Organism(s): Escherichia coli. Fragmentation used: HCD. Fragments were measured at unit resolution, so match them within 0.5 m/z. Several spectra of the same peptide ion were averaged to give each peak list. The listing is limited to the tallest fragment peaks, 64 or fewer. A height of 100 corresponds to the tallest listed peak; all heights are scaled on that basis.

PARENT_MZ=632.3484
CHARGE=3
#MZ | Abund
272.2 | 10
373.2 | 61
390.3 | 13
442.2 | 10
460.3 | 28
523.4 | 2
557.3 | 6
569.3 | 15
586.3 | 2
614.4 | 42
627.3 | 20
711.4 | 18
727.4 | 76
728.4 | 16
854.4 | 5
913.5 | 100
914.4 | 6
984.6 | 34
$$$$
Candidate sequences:
- LQMQLIIAAPENISPEK (good, 90%)
PTMs: none
Calculated mass: 1894.0234 Da
Bonds covered: 5 of 16
Peaks accounted for: y3 or b3 = 373.2 | y4-H2O = 442.2 | y4 = 460.3 | a5 = 586.3 | b5 = 614.4 | b6 = 727.4 | b6 M+1 = 728.4 | y8 = 913.5 | y8 M+1 = 914.4 | y9 = 984.6